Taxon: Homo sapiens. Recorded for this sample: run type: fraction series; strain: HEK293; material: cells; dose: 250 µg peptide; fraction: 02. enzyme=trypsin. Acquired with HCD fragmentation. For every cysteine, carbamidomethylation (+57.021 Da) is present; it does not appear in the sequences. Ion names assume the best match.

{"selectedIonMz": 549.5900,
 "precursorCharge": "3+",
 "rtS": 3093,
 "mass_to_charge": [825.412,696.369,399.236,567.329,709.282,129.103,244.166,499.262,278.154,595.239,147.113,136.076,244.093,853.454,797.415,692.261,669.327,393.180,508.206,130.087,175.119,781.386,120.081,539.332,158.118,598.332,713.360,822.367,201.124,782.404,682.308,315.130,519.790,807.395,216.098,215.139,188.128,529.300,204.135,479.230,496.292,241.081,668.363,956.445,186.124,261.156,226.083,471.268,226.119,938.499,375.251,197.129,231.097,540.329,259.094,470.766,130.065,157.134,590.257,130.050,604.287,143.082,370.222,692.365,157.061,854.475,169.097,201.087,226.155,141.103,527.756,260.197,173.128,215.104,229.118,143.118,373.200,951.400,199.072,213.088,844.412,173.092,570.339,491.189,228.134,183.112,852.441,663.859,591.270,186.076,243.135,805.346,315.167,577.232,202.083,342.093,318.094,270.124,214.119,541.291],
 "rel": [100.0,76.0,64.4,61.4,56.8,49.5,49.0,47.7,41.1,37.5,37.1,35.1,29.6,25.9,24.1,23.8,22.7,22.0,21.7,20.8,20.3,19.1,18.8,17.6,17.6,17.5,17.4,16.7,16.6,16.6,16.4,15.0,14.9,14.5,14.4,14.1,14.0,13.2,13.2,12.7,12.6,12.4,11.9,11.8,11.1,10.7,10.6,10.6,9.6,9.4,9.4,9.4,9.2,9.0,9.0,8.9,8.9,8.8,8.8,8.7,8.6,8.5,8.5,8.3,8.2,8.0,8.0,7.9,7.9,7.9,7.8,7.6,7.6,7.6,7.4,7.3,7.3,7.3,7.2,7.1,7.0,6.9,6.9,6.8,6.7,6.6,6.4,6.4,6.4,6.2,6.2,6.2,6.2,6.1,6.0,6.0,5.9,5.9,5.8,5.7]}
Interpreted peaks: y1 (147.113); y2 (278.154); y3 (393.180); y4 (508.206); y5 (595.239); y6 (709.282); y7 (822.367); b3 (399.236); b4 (496.292); b5 (567.329); b6 (696.369); b7 (825.412); b8 (938.499); y1-H2O (129.103); y1-NH3 (130.087); y5-H2O (577.232); y6-NH3 (692.261); y7-NH3 (805.346); b7-H2O (807.395); a5 (539.332); a7 (797.415); int. LNS (315.167); int. SN[+0.9840]D (318.094)
Call: RIEPAEELNSN[+0.9840]DMK
Certainty: 90%
Lower-ranked matches: none
Modified residues: deamidation on N11
Elemental formula: C67H111N19O27S
Theoretical neutral mass: 1645.7618 Da
Precursor error: -8.2 ppm
Share of listed intensity explained: 44%
Bond coverage: 11 of 13
Measured neutral mass: 1645.748 Da